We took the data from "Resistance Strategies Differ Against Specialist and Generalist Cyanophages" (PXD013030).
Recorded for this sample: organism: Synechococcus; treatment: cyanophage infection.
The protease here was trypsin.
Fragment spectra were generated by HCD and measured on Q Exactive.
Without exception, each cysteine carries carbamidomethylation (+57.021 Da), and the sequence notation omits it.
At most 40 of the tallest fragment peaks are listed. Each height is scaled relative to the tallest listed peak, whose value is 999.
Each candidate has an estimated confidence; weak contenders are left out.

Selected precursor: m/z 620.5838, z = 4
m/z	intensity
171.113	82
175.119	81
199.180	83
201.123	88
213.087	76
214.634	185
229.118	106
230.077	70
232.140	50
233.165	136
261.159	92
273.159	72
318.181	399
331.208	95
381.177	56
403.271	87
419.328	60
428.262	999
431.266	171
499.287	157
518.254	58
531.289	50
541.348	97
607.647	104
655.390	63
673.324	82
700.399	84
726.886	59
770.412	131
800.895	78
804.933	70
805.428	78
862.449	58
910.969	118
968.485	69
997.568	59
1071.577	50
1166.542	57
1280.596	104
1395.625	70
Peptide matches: {"GLFIIDPDGVIMHSTIN[+0.9840]NLPVGR": "95%", "GLFIIDPDGVIMHSTINN[+0.9840]LPVGR": "5%"}
Elemental formula: C111H179N29O33S | Precursor error: +4.8 ppm | Backbone bonds with an ion: 16 of 22 | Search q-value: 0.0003 | Stretches of unproven order: G1-L2, G9-V10, I11-H13, S14-I16
Peaks accounted for under the best match:
171.113 b2
175.119 y1
201.123 internal ID-CO
213.087 internal DP
214.634 y4^2
229.118 internal ID
230.077 internal N[+0.9840]N
232.140 y2
233.165 internal LF-CO
261.159 internal LF
318.181 b3
331.208 y3
403.271 a4
428.262 y4
431.266 b4
541.348 y5
607.647 y17^3
655.390 y6
726.886 y13^2
770.412 y7
804.933 y15^2
805.428 y15^2+i
862.449 y16^2
910.969 y17^2
968.485 y18^2
1071.577 y10